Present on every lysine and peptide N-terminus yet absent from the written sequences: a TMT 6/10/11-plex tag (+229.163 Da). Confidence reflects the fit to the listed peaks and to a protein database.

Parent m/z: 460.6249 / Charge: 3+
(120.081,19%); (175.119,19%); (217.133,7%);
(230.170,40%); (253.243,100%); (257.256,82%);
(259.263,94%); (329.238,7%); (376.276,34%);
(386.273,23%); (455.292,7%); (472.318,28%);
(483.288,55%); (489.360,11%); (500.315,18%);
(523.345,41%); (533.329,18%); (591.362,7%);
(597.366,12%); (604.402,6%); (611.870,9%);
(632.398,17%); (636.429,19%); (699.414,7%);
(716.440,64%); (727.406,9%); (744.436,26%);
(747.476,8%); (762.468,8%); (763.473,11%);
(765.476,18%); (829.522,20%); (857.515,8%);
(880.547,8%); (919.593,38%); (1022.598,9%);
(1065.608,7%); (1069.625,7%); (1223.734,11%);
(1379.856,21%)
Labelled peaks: y1 +K = 376.276, y2 +F = 523.345, y3 +L = 636.429, y5 +PF = 880.547, b1 +R = 386.273, b2 +N = 500.315, b3 +P = 597.366, b4 +F = 744.436, b5 +L = 857.515, b2-NH3 = 483.288, b4-NH3 = 727.406, a2 = 472.318, a4 = 716.440, a5 = 829.522, precursor = 1379.856, immonium F = 120.081, whole tag = 230.170
Match: RNPFLFK
Est. probability: 0.99
Modified residues: only the fixed ones | Molecular formula: C61[13C]8H108N14[15N]2O13 | Calculated mass: 1378.8491 Da | Precursor mass error: +2.7 ppm | Intensity explained: 47% | Bonds covered: 6 of 6 | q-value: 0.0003 | Precursor neutral mass: 1378.853 Da

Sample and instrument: Biological source: Lathyrus oleraceus subsp. oleraceus. Experimental condition: material: seed protein isolate. Protease used: trypsin. Analysis was carried out on Q Exactive.